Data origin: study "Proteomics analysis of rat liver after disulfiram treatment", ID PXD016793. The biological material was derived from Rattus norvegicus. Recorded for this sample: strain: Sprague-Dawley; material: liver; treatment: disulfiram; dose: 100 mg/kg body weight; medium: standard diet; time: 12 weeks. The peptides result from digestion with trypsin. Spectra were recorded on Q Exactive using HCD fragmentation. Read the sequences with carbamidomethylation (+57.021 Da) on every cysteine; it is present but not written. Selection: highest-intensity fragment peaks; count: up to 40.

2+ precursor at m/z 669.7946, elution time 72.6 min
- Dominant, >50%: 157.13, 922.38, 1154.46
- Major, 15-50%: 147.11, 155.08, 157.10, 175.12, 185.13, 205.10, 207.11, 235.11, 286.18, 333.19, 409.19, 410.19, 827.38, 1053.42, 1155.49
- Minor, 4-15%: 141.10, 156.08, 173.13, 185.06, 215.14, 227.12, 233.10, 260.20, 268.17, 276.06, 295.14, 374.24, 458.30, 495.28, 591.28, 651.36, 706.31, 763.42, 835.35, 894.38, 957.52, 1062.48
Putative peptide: AITMSEDEEWK
Chance of being right: 90%
Lower-ranked matches: none
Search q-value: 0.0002 | Protein match: Cytochrome P450 3A18 (Cyp3a18, Q64581) | Protein positions: 117-127 | Taxon: Rattus norvegicus
Identified fragments:
y1+: 147.11
a2+: 157.13
b2+: 185.13
TM-CO internal: 205.10
IT internal: 215.14
TM internal: 233.10
b3-H2O+: 268.17
b3+: 286.18
y2+: 333.19
y4+: 591.28
y5+: 706.31
y6+: 835.35
y7+: 922.38
y8+: 1053.42
y9+: 1154.46